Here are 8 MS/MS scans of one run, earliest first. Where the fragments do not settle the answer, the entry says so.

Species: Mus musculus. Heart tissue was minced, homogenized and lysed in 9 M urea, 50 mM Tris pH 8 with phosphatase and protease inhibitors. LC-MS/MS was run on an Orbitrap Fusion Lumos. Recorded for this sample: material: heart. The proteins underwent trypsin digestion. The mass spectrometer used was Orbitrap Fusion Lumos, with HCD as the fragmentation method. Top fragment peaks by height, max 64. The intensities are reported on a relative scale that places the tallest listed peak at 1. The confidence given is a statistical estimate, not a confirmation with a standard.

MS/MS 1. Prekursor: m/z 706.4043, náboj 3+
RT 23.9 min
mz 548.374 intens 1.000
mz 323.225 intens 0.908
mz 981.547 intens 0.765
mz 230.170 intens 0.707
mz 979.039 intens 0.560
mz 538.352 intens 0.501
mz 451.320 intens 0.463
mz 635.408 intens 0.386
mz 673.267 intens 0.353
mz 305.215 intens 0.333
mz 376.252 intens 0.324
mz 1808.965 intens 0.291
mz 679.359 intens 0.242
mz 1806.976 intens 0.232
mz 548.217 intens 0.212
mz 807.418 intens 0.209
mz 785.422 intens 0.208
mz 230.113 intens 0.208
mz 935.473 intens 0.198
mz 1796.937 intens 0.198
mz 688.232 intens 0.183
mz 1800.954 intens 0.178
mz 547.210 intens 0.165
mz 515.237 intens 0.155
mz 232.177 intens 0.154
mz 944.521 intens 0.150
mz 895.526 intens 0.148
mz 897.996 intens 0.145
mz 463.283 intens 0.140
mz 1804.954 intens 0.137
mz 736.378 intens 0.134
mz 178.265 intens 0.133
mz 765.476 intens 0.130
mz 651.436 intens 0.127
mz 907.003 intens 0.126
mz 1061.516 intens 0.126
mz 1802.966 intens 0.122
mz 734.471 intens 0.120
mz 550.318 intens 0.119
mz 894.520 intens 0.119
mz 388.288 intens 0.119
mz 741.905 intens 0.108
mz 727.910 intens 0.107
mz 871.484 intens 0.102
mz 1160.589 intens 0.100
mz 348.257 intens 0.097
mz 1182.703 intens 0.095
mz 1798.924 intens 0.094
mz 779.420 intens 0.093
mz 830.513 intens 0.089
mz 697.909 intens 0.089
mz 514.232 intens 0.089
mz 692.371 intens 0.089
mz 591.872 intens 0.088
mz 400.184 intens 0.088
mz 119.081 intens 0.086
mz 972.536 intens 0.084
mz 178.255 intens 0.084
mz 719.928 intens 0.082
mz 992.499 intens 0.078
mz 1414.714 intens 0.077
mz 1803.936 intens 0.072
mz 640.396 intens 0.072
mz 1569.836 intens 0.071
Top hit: [TMTpro]-AMQN[Deamidated]NAK[TMTpro]SDPK[TMTpro]
Reliability: uncertain, 40%
Competing matches: [TMTpro]-AMQNN[Deamidated]AK[TMTpro]SDPK[TMTpro] (uncertain, 40%); [TMTpro]-AMQ[Deamidated]NNAK[TMTpro]SDPK[TMTpro] (outside chance, 10%)
The peaks do not settle the modification site.
Assigned peaks for the leading candidate:
ion	m/z
a1	348.257
b1	376.252
y1	451.320
y2	548.374
y5^2	591.872
b8^2	727.910
b9^2	785.422
y10^2	871.484
b6	935.473
b9	1569.836

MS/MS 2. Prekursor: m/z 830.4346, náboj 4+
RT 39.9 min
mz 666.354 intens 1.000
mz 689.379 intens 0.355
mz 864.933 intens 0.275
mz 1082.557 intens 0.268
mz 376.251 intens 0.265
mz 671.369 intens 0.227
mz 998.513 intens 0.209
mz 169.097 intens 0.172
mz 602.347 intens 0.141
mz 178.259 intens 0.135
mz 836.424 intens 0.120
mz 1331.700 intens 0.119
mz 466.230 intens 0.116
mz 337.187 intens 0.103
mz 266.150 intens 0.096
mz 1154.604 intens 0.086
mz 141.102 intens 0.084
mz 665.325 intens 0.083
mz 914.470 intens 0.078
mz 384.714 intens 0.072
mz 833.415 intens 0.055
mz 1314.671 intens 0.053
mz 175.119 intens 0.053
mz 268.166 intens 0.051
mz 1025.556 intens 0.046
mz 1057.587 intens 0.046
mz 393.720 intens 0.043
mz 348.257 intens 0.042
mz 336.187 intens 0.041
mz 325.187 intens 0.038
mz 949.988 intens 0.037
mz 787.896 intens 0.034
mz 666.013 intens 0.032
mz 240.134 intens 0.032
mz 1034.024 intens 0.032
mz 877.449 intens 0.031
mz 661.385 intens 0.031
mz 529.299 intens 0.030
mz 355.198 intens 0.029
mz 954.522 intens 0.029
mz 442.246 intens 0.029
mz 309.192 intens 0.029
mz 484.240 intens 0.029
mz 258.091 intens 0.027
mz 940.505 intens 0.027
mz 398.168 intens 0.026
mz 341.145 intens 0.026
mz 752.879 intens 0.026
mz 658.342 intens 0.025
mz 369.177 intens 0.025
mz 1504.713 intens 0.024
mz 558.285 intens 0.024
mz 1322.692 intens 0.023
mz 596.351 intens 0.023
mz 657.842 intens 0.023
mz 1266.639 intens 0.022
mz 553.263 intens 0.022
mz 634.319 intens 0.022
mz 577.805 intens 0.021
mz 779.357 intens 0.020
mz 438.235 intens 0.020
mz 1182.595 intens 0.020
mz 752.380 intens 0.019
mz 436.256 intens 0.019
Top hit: [TMTpro]-APESPPAAEPAPAVGPAGDPC[Carbamidomethyl]PPRQPQPVR picked at isotope +1
Reliability: secure, 99%
Competing matches: none
Assigned peaks:
ion	m/z
internal-PA-28	141.102
internal-PA	169.097
y1	175.119
internal-PAA	240.134
internal-PC[Carbamidomethyl]	258.091
internal-PPA	266.150
internal-PAV	268.166
internal-QPV	325.187
internal-PPAA	337.187
internal-PAGD	341.145
a1	348.257
internal-PAAE	369.177
b1	376.251
internal-PAPAV	436.256
internal-PPAAE	466.230
y9-17^2	529.299
y5	596.351
b3	602.347
y11-17^2	657.842
y11-17^2+i	658.342
a4	661.385
y19^3	666.013
y11^2	666.354
b4-18	671.369
b4	689.379
y13^2	752.380
y13^2+i	752.879
y14^2	787.896
y15^2	836.424
y16^2	864.933
y17^2	914.470
y18^2	949.988
b7	954.522
y19^2	998.513
b8	1025.556
y20^2	1034.024
y9-17	1057.587
y21^2	1082.557
b9	1154.604
y23^2	1182.595
y25^2	1266.639
y11-17	1314.671
b11	1322.692
y11	1331.700

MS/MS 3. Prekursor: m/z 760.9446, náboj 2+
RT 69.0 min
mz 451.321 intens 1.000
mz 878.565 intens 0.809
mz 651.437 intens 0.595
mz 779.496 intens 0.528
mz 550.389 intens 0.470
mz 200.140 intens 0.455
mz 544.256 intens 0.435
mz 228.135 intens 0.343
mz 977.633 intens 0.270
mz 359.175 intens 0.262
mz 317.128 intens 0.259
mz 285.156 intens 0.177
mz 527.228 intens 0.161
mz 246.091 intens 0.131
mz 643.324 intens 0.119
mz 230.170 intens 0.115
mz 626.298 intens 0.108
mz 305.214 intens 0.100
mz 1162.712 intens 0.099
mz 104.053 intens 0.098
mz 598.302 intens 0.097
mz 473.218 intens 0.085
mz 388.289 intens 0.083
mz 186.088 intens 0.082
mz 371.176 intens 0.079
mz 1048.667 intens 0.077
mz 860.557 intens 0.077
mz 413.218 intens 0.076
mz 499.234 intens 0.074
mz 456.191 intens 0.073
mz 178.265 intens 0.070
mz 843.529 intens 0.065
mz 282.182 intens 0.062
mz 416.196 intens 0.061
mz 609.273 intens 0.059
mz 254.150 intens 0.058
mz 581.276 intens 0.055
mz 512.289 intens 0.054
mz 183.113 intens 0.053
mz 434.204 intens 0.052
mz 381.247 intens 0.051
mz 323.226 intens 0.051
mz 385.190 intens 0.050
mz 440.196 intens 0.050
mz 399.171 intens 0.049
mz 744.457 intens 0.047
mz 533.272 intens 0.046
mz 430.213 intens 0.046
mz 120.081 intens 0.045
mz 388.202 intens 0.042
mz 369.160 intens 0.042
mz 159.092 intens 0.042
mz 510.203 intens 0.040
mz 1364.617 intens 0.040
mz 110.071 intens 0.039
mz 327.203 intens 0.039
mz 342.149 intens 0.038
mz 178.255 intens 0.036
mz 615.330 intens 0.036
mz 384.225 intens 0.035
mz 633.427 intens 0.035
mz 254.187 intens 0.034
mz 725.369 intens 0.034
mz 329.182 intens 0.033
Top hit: NLMNAVVQTVK[TMTpro]
Reliability: secure, 99%
Competing matches: none
Assigned peaks:
ion	m/z
M immonium	104.053
internal-NA	186.088
a2	200.140
b2	228.135
internal-MN	246.091
internal-NAV	285.156
cleaved tag	305.214
internal-MNA	317.128
internal-VVQ	327.203
internal-VQT	329.182
b3-17	342.149
b3	359.175
internal-NAVV	384.225
internal-MNAV	416.196
internal-LMNA	430.213
y1	451.321
b4-17	456.191
b4	473.218
b5-17	527.228
b5	544.256
y2	550.389
a6	615.330
b6-17	626.298
y3-18	633.427
b6	643.324
y3	651.437
b7-17	725.369
y4	779.496
y5-18	860.557
y5	878.565
y6	977.633
y7	1048.667
y8	1162.712

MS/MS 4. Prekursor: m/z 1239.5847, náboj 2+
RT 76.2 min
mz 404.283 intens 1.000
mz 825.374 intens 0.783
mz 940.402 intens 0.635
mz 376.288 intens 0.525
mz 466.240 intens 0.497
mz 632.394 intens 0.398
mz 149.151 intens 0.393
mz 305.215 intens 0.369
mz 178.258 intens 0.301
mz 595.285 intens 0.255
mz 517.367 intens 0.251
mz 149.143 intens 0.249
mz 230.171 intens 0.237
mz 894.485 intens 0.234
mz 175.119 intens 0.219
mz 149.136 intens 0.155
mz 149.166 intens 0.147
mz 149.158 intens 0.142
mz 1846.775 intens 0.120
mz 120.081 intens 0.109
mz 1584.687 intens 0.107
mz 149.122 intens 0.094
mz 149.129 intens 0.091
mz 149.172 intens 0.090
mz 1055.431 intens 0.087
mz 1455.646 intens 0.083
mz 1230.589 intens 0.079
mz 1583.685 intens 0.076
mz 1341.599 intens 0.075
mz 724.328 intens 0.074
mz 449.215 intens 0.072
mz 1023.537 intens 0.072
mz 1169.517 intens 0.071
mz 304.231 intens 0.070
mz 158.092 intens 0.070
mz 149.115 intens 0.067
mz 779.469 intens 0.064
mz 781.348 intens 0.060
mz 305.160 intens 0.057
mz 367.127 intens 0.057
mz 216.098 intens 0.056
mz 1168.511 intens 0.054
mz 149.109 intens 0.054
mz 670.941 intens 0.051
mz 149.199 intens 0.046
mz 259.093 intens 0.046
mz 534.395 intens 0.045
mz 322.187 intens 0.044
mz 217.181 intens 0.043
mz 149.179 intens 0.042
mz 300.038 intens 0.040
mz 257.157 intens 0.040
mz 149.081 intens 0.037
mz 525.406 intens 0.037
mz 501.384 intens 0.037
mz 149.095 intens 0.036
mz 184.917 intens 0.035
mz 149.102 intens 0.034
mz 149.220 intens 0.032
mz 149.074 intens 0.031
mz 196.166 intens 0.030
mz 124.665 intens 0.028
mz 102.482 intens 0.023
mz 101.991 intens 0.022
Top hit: [TMTpro]-VIDFDENTALDDTEEGSFR picked at isotope +1
Reliability: outside chance, 30%
Competing matches: [TMTpro]-VIDFDEN[Deamidated]TALDDTEEGSFR (outside chance, 25%); something else (uncertain, 45%)
A deamidated peptide is hard to tell from a heavier isotope of the unmodified one.
Assigned peaks for the leading candidate:
ion	m/z
F immonium	120.081
y1-17	158.092
y1	175.119
internal-NT	216.098
internal-EE	259.093
y2-17	305.160
cleaved tag	305.215
y2	322.187
a1	376.288
b1	404.283
y4-17	449.215
y4	466.240
b2	517.367
y5	595.285
b3	632.394
y6	724.328
b4	779.469
y7	825.374
b5	894.485
y8	940.402
b6	1023.537
y9	1055.431
y10	1168.511
y10+i	1169.517
y14	1583.685
y14+i	1584.687

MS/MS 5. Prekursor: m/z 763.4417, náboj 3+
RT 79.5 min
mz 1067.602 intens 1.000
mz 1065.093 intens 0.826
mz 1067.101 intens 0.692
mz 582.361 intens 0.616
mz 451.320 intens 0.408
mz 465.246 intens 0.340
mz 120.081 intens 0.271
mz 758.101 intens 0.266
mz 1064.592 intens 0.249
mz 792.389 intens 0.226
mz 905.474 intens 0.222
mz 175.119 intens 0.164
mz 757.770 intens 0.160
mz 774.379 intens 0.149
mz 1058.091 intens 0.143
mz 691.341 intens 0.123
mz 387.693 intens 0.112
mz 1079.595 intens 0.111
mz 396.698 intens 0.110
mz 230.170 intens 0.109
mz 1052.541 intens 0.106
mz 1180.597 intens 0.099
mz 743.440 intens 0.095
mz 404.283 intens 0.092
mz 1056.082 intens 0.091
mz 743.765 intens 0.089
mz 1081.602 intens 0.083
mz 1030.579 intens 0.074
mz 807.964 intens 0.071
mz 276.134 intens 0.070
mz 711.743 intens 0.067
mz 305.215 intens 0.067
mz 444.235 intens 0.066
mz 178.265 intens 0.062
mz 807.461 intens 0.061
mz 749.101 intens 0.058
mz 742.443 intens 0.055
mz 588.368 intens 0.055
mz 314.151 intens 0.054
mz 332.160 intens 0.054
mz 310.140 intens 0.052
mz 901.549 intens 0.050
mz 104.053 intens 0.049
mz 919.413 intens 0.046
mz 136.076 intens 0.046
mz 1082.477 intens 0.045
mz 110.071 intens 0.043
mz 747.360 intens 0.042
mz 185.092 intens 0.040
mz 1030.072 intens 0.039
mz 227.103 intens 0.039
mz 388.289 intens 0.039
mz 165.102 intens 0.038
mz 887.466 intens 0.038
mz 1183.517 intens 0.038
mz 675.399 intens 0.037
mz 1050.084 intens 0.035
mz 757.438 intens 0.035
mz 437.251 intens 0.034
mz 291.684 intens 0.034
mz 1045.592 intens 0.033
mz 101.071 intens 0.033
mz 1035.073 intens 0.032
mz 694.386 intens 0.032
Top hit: [TMTpro]-QLEEK[TMTpro]EALISQLTR with a sodium ion in place of a proton (+21.982 Da) (unlocalised)
Reliability: outside chance, 25%
Competing matches: something else (favoured, 75%)
Assigned peaks:
ion	m/z
Q immonium	101.071
y1	175.119
cleaved tag	305.215
b3	675.399
b6^2	694.386
precursor-18^3	757.438
precursor-17^3	757.770
precursor-17^3+i	758.101
y11^2	807.461
y11^2+i	807.964
y8	901.549
y9	1030.579

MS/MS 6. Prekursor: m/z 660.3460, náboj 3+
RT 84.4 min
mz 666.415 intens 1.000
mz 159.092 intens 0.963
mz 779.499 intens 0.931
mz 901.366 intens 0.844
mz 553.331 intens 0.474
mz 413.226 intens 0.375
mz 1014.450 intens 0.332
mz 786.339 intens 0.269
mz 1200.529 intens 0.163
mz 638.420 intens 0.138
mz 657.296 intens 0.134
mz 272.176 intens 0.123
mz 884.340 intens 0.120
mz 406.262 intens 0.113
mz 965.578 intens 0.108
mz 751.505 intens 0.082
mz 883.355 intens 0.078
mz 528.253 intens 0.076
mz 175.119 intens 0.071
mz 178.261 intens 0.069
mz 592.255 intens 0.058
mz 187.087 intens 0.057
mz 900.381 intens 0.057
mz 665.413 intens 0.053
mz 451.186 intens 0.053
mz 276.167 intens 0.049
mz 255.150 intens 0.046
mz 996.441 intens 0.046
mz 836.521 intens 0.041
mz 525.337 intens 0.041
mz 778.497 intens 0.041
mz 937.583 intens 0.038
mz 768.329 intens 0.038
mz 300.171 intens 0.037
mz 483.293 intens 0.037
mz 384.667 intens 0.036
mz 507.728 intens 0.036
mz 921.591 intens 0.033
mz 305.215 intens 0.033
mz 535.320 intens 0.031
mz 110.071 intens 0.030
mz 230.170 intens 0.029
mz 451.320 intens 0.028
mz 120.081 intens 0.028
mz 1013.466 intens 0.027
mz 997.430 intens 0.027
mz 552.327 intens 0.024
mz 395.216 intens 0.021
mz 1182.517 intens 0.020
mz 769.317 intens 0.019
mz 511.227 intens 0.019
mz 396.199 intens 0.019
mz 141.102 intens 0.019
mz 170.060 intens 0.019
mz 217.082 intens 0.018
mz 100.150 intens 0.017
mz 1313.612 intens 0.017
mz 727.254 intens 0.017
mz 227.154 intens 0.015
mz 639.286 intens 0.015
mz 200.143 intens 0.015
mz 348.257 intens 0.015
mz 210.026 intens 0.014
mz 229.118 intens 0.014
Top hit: [TMTpro]-TFLIWIN[Deamidated]EEDHTR
Reliability: secure, 99%
Competing matches: none
Assigned peaks:
ion	m/z
H immonium	110.071
F immonium	120.081
W immonium	159.092
y1	175.119
internal-IN[Deamidated]	229.118
internal-IW-28	272.176
y2	276.167
internal-IW	300.171
cleaved tag	305.215
y6-18^2	384.667
y3-18	395.216
y3-17	396.199
b1	406.262
y3	413.226
y7^2	451.186
y8^2	507.728
y4-17	511.227
a2	525.337
y4	528.253
b2-18	535.320
b2	553.331
y9-17^2	592.255
a3	638.420
y5-18	639.286
y5	657.296
b3	666.415
a4	751.505
y6-18	768.329
y6-17	769.317
b4	779.499
y6	786.339
y7-18	883.355
y7-17	884.340
y7	901.366
a5	937.583
b5	965.578
y8-18	996.441
y8-17	997.430
y8	1014.450
y9-18	1182.517
y9	1200.529
y10	1313.612

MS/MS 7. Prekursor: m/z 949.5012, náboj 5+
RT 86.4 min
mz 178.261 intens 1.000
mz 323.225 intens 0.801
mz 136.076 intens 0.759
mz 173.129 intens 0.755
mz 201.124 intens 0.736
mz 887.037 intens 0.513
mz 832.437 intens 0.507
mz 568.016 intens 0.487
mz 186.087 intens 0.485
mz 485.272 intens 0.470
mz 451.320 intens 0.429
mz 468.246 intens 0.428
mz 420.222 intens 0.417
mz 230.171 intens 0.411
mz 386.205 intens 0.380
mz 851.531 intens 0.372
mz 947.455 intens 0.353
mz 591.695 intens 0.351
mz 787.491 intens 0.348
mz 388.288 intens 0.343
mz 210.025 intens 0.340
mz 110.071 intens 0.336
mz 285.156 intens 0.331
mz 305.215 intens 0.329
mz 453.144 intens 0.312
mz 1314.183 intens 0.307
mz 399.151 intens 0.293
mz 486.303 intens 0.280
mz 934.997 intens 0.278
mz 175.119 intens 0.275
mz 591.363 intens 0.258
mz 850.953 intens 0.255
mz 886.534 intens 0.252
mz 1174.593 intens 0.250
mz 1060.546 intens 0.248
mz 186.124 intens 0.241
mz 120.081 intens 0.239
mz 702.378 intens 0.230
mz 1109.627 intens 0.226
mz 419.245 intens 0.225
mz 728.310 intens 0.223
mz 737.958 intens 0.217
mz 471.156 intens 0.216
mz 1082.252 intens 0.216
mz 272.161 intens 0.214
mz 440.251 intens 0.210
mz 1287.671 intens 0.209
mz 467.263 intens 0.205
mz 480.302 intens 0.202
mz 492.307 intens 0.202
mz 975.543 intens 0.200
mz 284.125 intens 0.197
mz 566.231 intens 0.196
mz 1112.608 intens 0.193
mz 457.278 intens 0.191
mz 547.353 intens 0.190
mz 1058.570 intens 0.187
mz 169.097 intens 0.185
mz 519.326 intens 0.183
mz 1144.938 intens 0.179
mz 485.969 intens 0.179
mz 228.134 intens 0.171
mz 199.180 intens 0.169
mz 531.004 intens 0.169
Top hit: [TMTpro]-SLANVILGGYGTTSTAGGK[TMTpro]PM[Oxidation]EISGTHTEINLDNAVEMIR picked at isotope +1
Reliability: uncertain, 40%
Competing matches: [TMTpro]-SLANVILGGYGTTSTAGGK[TMTpro]PMEISGTH[Oxidation]TEINLDNAVEMIR picked at isotope +1 (outside chance, 10%); [TMTpro]-SLAN[Deamidated]VILGGYGTTSTAGGK[TMTpro]PM[Oxidation]EISGTHTEINLDNAVEMIR (outside chance, 5%); something else (uncertain, 45%)
Assigned peaks for the leading candidate:
ion	m/z
H immonium	110.071
Y immonium	136.076
y1	175.119
cleaved tag	305.215
y3	419.245
y7	832.437
y8	947.455
y9	1060.546
y10	1174.593
y11	1287.671

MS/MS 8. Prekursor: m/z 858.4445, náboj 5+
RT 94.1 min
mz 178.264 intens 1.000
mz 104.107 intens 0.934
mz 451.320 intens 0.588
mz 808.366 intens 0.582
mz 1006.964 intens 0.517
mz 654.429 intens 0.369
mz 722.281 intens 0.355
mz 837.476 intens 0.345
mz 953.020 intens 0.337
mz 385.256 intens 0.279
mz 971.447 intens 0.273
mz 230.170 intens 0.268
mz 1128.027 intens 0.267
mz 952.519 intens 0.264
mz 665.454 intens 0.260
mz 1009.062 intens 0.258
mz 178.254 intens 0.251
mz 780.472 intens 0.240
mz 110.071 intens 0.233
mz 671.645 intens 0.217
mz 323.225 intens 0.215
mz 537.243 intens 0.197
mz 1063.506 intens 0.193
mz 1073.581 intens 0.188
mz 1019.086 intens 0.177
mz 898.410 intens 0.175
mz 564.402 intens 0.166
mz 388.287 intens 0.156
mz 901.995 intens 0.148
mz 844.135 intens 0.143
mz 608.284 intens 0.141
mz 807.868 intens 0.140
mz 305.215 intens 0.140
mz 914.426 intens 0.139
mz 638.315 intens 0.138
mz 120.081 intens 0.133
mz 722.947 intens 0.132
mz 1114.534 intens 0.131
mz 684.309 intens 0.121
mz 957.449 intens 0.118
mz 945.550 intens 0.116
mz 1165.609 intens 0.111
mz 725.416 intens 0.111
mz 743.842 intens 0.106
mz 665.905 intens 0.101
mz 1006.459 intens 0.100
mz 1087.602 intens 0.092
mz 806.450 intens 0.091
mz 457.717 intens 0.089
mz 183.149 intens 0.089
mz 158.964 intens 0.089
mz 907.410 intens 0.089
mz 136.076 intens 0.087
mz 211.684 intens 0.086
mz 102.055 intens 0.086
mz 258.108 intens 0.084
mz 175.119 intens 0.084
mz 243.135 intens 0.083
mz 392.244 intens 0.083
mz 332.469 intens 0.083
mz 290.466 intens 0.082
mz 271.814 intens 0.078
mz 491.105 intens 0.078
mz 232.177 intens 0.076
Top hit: [TMTpro]-SMDFEEAERSEP[Oxidation]TQALELTEDDIK[TMTpro]EDGIVPLR picked at isotope +1
Reliability: probable, 90%
Competing matches: none
Assigned peaks:
ion	m/z
E immonium	102.055
F immonium	120.081
y1	175.119
cleaved tag	305.215
y3	385.256
b1	392.244
b3	638.315
y6	654.429
y9^2	665.905
b10^2	743.842
b11^2	808.366
y12^2	837.476
y13^2	901.995
b5	914.426
y14^2	952.519
y14^2+i	953.020
y15^2	1009.062
y16^2	1073.581